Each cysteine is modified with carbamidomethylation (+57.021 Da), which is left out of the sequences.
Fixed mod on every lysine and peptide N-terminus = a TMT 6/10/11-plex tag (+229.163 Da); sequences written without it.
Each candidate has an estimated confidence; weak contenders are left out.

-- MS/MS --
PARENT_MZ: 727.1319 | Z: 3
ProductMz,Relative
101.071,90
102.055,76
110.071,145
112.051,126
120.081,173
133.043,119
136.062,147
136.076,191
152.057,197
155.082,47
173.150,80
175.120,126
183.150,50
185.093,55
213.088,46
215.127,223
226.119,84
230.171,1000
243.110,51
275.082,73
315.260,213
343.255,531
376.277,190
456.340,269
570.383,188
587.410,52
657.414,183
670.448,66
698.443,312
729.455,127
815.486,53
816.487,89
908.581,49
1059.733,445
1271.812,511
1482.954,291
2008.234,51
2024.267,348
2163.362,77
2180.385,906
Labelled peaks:
376.28,y1 +K
1059.73,y5
1271.81,y7 +PD
343.26,b1 +L
456.34,b2 +I
570.38,b3 +N
698.44,b4 +Q
908.58,b6 +PL
315.26,a1
670.45,a4
101.07,immonium Q
230.17,cleaved tag
Candidate: LINQPLPDLKNVK
Est. probability: 0.99
Formula: C92[13C]12H178N21[15N]3O25; Calculated monoisotopic mass: 2178.3709 Da; Explained intensity: 48%; Bonds covered: 7 of 12; Neutral mass: 2178.374 Da; Order not fixed by the main ion series: P5-L6, P7-D8, L9-V12

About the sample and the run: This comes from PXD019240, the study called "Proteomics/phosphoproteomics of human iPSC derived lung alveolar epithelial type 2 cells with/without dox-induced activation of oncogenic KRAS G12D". This one is from Homo sapiens. Conditions of this sample: strain: iPSC line with NKX2-1 GFP and SFTPC tdTomato reporters; material: iPSC-derived alveolar epithelial type 2 cells; genotype: doxycycline-inducible KRAS G12D in AAVS1; extract: phosphopeptide enrichment; tmt mix: doxycycline vs vehicle. Digestion: trypsin. The mass spectrometer was Q Exactive HF-X. Note that fragments of known charge are reported as if singly charged.